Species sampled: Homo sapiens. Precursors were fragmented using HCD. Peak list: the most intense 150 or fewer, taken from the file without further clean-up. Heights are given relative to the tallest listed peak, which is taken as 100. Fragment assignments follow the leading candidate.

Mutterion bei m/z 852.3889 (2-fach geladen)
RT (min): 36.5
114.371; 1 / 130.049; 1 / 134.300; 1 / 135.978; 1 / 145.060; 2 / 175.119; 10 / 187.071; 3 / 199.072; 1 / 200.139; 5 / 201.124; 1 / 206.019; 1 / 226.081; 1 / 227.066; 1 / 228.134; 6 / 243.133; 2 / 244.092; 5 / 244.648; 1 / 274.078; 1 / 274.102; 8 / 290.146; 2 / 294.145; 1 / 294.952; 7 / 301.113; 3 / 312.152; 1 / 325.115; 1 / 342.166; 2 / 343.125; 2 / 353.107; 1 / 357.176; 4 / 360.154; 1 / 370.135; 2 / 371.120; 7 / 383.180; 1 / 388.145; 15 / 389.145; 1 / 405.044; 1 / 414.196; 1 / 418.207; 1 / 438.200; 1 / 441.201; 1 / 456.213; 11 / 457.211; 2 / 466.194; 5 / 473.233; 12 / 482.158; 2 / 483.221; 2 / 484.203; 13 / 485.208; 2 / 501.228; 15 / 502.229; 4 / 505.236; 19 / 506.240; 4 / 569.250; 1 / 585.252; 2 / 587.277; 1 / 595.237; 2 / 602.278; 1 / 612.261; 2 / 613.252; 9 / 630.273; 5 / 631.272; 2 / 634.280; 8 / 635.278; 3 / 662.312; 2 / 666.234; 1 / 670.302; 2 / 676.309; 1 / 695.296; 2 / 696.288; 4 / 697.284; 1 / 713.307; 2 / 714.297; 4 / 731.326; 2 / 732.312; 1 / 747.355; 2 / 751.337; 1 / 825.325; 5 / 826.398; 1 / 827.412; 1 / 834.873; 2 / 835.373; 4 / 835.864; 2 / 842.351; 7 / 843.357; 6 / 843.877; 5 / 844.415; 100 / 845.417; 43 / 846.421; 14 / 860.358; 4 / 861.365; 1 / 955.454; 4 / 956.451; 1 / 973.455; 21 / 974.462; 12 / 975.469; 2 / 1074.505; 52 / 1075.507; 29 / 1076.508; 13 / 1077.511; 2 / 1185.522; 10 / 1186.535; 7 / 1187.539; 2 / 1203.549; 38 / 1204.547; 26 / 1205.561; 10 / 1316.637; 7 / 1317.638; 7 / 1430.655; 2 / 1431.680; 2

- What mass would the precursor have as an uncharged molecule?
  1702.763 Da, which is the difference m/z − 1.00728 multiplied by 2.

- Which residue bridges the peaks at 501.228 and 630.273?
  The residue matching the gap of 129.045 is glutamate (E), residue mass 129.043.

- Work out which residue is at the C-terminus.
  Arginine, symbol R.

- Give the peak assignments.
  y7 844.415, y9 1074.505, y7 isotope 845.417, y10 1203.549, y9 isotope 1075.507, y10 isotope 1204.547, y8 973.455, y4 505.236, b4 388.145, b5 501.228, y7 2nd isotope 846.421, b5-NH3 484.203, y9 2nd isotope 1076.508, a5 473.233, y8 isotope 974.462, y10-H2O 1185.522, y1 175.119, y10 2nd isotope 1205.561, b6-NH3 613.252, y5 634.280, b3 274.102, y11 isotope 1317.638, y10-H2O isotope 1186.535, b8-H2O 842.351, b4-NH3 371.120, y11 1316.637, int(NL) 228.134, b8-H2O isotope 843.357, int(EN) 244.092, int(NL-CO) 200.139, p-NH3 2+ 843.877, b6 630.273, b8 860.358, int(ENL) 357.176, b7-NH3 714.297, b5 isotope 502.229, y8-H2O 955.454, y4 isotope 506.240, int(GE) 187.071, int(GEN) 301.113, y5 isotope 635.278, b6-H2O 612.261, b2 145.060, y9 3rd isotope 1077.511, y12 1430.655, int(PLESQD) 670.302, b4-H2O 370.135, y2 290.146, y8 2nd isotope 975.469, int(LE) 243.133, b7-H2O 713.307, b5-H2O 483.221, y6 747.355, b5-NH3 isotope 485.208, b6 isotope 631.272, b7 731.326, y10-H2O 2nd isotope 1187.539, y7-NH3 2+ 414.196, int(EN-H2O) 226.081, b4 isotope 389.145, y3 418.207, y7-H2O 826.398, y8-H2O isotope 956.451, b8 isotope 861.365, y10 2+ 602.278

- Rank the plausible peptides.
  SGENLETEPLESQDR
Probability: 99%

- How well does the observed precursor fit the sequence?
  The computed m/z is 852.3896; the error is therefore -0.8 ppm.

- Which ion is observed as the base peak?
  The peak at m/z 844.415 belongs to y7, i.e. the last 7 residues (PLESQDR), charge 1+.

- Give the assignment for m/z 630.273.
  That's b6 at m/z 630.273, in other words the first 6 residues (SGENLE), charge 1+.

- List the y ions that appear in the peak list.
  y1, y2, y3, y4, y5, y6, y7, y8, y9, y10, y11 and y12.